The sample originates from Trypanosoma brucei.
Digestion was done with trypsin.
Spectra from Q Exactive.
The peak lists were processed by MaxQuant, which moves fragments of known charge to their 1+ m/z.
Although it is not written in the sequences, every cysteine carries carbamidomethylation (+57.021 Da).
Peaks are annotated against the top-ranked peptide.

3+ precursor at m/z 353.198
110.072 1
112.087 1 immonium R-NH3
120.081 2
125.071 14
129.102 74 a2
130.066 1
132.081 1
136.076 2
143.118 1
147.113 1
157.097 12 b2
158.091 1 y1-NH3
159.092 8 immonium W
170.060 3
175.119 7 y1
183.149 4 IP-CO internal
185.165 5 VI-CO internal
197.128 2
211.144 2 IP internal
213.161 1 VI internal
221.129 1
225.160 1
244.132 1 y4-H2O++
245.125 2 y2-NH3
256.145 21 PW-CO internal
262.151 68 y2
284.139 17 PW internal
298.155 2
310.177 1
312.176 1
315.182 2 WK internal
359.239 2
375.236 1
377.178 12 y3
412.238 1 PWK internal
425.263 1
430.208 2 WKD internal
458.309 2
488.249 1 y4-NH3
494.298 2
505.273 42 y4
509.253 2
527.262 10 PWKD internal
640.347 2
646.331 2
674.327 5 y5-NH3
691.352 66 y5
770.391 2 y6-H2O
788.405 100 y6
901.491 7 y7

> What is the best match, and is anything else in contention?
GVIPWKDSR
Est. probability: 99%

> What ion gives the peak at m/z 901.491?
At m/z 901.491: y7, corresponding to the last 7 residues (IPWKDSR), charge 1+.

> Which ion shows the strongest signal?
The peak at m/z 788.405 is y6: the last 6 residues (PWKDSR), charge 1+.

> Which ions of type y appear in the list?
y1, y2, y3, y4, y5, y6 and y7.